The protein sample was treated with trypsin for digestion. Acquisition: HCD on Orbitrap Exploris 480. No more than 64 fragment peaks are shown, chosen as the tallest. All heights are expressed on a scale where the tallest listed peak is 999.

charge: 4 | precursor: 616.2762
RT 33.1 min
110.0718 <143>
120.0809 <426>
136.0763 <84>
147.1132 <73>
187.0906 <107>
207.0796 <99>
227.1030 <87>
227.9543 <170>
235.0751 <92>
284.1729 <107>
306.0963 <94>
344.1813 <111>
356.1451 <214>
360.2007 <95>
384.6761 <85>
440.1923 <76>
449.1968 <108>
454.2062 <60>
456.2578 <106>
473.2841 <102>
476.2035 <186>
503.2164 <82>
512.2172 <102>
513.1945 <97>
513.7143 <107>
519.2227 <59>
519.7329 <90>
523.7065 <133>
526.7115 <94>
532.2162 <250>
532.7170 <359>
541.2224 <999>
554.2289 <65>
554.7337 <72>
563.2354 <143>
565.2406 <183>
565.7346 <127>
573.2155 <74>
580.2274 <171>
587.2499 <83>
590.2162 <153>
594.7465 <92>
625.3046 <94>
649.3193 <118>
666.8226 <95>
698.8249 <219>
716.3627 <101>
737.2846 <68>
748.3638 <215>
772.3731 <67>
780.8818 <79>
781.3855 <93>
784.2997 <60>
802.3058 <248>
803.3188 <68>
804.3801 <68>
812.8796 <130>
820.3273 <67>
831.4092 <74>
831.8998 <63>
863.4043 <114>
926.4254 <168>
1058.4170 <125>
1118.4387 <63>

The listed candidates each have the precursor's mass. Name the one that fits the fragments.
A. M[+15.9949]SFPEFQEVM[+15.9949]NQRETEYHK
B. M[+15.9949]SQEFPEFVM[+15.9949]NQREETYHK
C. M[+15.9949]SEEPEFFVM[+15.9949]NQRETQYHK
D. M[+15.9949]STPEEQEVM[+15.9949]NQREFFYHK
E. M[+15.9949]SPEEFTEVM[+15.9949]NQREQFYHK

E

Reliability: confident, 99%
Peaks accounted for: immonium H = 110.0718; immonium F = 120.0809; immonium Y = 136.0763; y1 = 147.1132; a2 = 207.0796; b2 = 235.0751; y2 = 284.1729; PEE internal = 356.1451; PEEF internal = 503.2164; b5 = 590.2162; y9²⁺ = 625.3046; y10-CH4SO²⁺ = 666.8226; y10²⁺ = 698.8249; y11-CH4SO²⁺ = 716.3627; b6 = 737.2846; y11²⁺ = 748.3638; y12-CH4SO²⁺ = 780.8818; y12-CH4SO²⁺ iso1 = 781.3855; y12-NH3²⁺ = 804.3801; y12²⁺ = 812.8796; b7-H2O = 820.3273; y13-CH4SO²⁺ = 831.4092; y13²⁺ = 863.4043